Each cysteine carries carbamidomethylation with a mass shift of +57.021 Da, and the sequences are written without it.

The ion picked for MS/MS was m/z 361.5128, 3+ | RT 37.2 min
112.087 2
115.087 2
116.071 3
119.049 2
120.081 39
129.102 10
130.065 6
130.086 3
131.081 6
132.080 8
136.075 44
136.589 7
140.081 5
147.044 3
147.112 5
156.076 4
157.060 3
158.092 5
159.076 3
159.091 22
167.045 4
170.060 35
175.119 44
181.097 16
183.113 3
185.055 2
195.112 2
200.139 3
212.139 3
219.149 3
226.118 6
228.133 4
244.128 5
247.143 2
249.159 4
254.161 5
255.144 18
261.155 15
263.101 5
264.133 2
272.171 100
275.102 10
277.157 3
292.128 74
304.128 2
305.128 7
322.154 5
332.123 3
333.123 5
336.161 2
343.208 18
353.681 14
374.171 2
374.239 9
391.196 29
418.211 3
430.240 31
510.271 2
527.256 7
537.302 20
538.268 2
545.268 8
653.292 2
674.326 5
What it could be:
1. YQVFDSAPR (prob. 0.99)
Modified residues: none
Chemical formula: C49H71N13O15
Calculated mass: 1081.5193 Da
Error: -2.5 ppm
Share of listed intensity explained: 67%
Backbone bonds with an ion: 7 of 8
Source protein: Ephexin-1 (NGEF, Q8N5V2)
Protein positions: 537-545
Protein's organism: Homo sapiens
Peak annotations:
112.087 2 immonium R-NH3
115.087 2 unknown
116.071 3 unknown
119.049 2 unknown
120.081 39 immonium F
129.102 10 unknown
130.065 6 unknown
130.086 3 unknown
131.081 6 int(SA-CO)
132.080 8 unknown
136.075 44 immonium Y
136.589 7 y2++
140.081 5 unknown
147.044 3 unknown
147.112 5 unknown
156.076 4 unknown
157.060 3 unknown
158.092 5 y1-NH3
159.076 3 int(SA)
159.091 22 unknown
167.045 4 unknown
170.060 35 unknown
175.119 44 y1
181.097 16 unknown
183.113 3 unknown
185.055 2 unknown
195.112 2 unknown
200.139 3 int(QV-CO)
212.139 3 unknown
219.149 3 int(VF-CO)
226.118 6 unknown
228.133 4 int(QV)
244.128 5 unknown
247.143 2 int(VF)
249.159 4 unknown
254.161 5 y2-H2O
255.144 18 y2-NH3
261.155 15 unknown
263.101 5 int(FD)
264.133 2 a2
272.171 100 y2
275.102 10 b2-NH3
277.157 3 unknown
292.128 74 b2
304.128 2 unknown
305.128 7 unknown
322.154 5 unknown
332.123 3 unknown
333.123 5 unknown
336.161 2 unknown
343.208 18 y3
353.681 14 unknown
374.171 2 b3-NH3
374.239 9 unknown
391.196 29 b3
418.211 3 unknown
430.240 31 y4
510.271 2 a4
527.256 7 y5-H2O
537.302 20 unknown
538.268 2 b4
545.268 8 y5
653.292 2 b5
674.326 5 y6-H2O

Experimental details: The sample was taken from Homo sapiens. Protein digestion was performed with trypsin. Fragmentation method: HCD.